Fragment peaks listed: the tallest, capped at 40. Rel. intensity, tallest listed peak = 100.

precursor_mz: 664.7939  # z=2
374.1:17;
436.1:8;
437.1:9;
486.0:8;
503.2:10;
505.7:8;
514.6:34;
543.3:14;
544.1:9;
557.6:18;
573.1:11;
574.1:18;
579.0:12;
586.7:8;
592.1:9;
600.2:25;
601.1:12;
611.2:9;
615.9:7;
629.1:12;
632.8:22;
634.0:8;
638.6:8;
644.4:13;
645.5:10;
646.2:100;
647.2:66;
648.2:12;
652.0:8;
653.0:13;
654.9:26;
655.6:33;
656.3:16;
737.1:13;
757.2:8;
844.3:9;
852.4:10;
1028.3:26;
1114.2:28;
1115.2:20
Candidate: TIDM(ox)DYAEAQR [99%]
Modified residues: oxidation on M4
Theoretical neutral mass: 1327.5714 Da
Error: +1.4 ppm
Share of listed intensity explained: 26%
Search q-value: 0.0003
Taxon: Ceratopteris richardii
Order not shown by the fragments: T1-I2, D3-M4, Y6-A7, A9-R11
Interpreted peaks: 374.1: y(3)+; 486.0: y(4)-NH3+; 503.2: y(4)+; 557.6: y(9)++; 574.1: y(5)+ or b(5)-H2O+; 592.1: b(5)+; 655.6: parent-H2O++; 737.1: y(6)+ or b(6)-H2O+; 852.4: y(7)+; 1114.2: y(9)+; 1115.2: y(9)+ 13C

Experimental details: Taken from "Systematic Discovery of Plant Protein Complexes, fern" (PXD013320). Sample origin: Ceratopteris richardii. Sample details: run type: fraction series; material: frond extract; extract: native extract, size exclusion chromatography. The enzyme used for digestion was trypsin. The instrument used was Orbitrap Fusion. Fragment masses are of low resolution, good to about 0.5 m/z.